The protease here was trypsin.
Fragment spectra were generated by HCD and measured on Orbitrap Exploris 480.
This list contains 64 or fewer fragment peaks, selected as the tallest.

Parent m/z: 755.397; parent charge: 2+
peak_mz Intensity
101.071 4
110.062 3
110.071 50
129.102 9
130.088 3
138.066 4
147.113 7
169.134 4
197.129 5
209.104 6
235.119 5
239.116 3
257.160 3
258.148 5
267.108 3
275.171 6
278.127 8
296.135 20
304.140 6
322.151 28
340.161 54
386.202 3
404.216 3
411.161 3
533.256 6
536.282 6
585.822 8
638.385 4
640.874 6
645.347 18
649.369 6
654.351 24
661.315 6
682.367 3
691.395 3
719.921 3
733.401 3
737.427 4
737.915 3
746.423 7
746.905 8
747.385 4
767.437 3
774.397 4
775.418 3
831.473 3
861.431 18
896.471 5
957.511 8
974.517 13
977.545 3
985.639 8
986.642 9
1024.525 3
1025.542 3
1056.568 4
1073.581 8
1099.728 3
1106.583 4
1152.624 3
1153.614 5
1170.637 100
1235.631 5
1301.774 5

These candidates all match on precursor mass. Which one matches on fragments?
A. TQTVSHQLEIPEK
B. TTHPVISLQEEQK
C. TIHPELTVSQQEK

TTHPVISLQEEQK, option B. The b and y ion matches total 2 for A, 18 for B and 3 for C.

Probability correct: 99%
Matched peaks: 1170.637 (y10); 340.161 (b3); 110.071 (imm. H); 322.151 (b3-H2O); 654.351 (y11^2); 645.347 (y11-H2O^2); 861.431 (y7); 974.517 (y8); 129.102 (y1-H2O); 585.822 (y10^2); 1073.581 (y9); 147.113 (y1); 536.282 (b5); 533.256 (y4); 649.369 (b6); 661.315 (y5); 275.171 (y2); 235.119 (int. HP); 1153.614 (y10-NH3); 1235.631 (b11); 258.148 (y2-NH3); 197.129 (int. PV); 774.397 (y6); 1106.583 (b10); 169.134 (int. PV-CO); 101.071 (imm. Q); 638.385 (int. PVISLQ); 130.088 (y1-NH3); 831.473 (b8-H2O); 404.216 (y3); 386.202 (y3-H2O); 977.545 (b9); 1152.624 (y10-H2O); 257.160 (y2-H2O)